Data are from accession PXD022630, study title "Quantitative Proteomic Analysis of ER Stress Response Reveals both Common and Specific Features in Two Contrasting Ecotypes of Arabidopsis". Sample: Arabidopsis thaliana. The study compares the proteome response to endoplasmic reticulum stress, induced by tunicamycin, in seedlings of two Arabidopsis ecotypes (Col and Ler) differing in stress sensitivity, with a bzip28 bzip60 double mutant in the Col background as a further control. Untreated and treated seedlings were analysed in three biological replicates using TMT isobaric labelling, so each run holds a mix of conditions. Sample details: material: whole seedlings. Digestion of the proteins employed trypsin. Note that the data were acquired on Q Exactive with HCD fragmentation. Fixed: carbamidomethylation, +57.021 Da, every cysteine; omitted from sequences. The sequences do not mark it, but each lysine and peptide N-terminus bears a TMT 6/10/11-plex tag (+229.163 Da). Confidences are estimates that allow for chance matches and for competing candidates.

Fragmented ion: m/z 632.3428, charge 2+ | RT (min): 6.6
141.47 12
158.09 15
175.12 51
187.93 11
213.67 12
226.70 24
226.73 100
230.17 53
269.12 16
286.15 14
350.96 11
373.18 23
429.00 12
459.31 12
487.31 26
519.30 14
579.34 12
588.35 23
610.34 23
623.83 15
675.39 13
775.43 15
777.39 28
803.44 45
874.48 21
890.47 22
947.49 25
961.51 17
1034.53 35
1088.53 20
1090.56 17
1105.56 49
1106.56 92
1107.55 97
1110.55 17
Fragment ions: y1-NH3 at 158.09, y1 at 175.12, tag ion at 230.17, y2-NH3 at 286.15, y3-NH3 at 373.18, a3 at 459.31, b3 at 487.31, b4 at 588.35, p-NH3++ at 623.83, b5 at 675.39, y7 at 777.39, b6 at 803.44, b7 at 874.48, y8 at 890.47, y9 at 947.49, b8 at 961.51
Peptide: SGLTSQASQR - confident
Error: -5.6 ppm
Share of listed intensity explained: 41%
Backbone bonds with an ion: 9 of 9
Neutral mass: 1262.671 Da
Order taken from the database: none